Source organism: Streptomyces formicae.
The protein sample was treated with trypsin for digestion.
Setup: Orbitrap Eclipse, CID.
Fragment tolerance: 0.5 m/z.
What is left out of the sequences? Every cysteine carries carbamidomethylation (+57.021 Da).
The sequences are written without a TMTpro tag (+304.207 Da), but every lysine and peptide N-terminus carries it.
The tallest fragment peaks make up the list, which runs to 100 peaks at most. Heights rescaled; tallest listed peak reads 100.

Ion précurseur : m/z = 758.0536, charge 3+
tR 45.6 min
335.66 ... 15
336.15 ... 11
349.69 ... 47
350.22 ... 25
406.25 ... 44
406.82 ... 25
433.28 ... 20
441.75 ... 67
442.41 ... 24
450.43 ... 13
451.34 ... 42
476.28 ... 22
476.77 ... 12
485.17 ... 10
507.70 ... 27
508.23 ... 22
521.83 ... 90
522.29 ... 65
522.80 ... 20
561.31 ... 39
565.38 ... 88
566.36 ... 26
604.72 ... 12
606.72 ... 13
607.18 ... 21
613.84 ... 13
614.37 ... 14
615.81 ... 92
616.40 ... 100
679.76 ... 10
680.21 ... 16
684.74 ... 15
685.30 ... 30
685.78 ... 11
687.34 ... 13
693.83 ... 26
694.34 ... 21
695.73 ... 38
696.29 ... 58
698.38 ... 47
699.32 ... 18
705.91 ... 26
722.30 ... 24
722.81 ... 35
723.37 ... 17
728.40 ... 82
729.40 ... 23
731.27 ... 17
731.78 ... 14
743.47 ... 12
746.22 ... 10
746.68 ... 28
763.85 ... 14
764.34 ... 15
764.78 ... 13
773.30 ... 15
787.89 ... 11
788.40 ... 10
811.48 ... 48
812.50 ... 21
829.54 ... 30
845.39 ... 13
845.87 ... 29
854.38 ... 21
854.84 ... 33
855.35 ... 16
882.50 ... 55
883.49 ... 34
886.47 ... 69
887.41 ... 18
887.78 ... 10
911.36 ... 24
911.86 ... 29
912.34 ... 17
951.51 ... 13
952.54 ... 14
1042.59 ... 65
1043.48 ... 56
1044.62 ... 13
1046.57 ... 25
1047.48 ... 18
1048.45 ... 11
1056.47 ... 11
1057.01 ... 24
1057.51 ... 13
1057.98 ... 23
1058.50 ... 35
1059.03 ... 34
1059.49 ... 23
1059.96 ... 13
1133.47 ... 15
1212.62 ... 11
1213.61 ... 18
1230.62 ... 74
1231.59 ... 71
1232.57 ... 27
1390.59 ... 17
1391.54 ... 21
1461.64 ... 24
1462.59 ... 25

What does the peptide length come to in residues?
Number of residues: 14.

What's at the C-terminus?
Lysine, symbol K.

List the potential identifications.
QQHIACPSCGTYNK
P(correct): 0.99

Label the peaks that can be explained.
451.34 y1
565.38 y2
728.40 y3
829.54 y4
886.47 y5
1046.57 y6
1133.47 y7
1230.62 y8
615.81 y8++
1390.59 y9
696.29 y9++
1461.64 y10
731.27 y10++
787.89 y11++
433.28 b1
561.31 b2
698.38 b3
349.69 b3++
811.48 b4
406.25 b4++
882.50 b5
441.75 b5++
1042.59 b6
521.83 b6++
613.84 b8++
693.83 b9++
722.81 b10++
854.84 b12++
1213.61 y8-NH3
911.36 b13++ or y13-H2O++
566.36 y2 isotope
699.32 b3 isotope
729.40 y3 isotope
812.50 b4 isotope
883.49 b5 isotope
887.41 y5 isotope
1047.48 y6 isotope
1231.59 y8 isotope
1462.59 y10 isotope

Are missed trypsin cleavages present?
Count: 0.

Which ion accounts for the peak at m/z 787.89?
The ion observed at m/z 787.89 is y11++. It represents the last 11 residues (IACPSCGTYNK), charge 2+.

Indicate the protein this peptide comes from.
50S ribosomal protein L32 (rpmF, A0ABY3WIK4), residues 38 to 51.